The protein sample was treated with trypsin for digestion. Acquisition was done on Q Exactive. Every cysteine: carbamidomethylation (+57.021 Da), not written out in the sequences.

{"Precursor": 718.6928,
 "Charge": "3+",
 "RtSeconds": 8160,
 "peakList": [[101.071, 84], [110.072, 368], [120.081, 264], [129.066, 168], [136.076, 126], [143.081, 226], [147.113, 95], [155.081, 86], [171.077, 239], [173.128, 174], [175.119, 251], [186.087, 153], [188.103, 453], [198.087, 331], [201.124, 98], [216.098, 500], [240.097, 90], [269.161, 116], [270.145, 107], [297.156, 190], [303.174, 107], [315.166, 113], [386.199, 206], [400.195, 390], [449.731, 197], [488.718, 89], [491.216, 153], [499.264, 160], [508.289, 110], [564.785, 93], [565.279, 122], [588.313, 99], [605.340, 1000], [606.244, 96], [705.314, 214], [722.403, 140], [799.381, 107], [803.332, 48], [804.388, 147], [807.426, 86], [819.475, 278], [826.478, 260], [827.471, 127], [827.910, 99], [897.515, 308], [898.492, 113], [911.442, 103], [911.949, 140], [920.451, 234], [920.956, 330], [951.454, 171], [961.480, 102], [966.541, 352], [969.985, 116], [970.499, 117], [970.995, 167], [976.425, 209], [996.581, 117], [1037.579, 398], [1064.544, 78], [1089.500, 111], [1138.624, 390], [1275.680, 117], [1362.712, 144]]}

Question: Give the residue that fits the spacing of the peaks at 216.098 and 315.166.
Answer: The spacing of 99.068 matches valine (V), whose residue mass is 99.068.

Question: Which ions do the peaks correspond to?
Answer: 175.12: y1; 508.29: y4; 605.34: y5; 303.17: y5++; 819.48: y7; 966.54: y8; 1037.58: y9; 1138.62: y10; 1275.68: y11; 1362.71: y12; 827.91: y14++; 920.45: y16++; 969.99: y17++; 216.10: b2; 315.17: b3; 588.31: y5-NH3; 911.44: y16-H2O++; 911.95: y16-NH3++; 961.48: y17-NH3++; 198.09: b2-H2O; 297.16: b3-H2O; 188.10: a2; 155.08: internal-PG; 173.13: internal-TV-CO; 186.09: internal-GQ; 201.12: internal-TV; 101.07: imm Q; 110.07: imm H; 120.08: imm F; 136.08: imm Y; 920.96: y16++ iso1

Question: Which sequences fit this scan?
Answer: NTVGQYESHTAFTLPGLYR
Match probability: 99%

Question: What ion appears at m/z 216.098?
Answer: The peak at m/z 216.098 belongs to b2, i.e. the first 2 residues (NT), charge 1+.

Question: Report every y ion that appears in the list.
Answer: y1, y4, y5, y7, y8, y9, y10, y11, y12, y14, y16 and y17.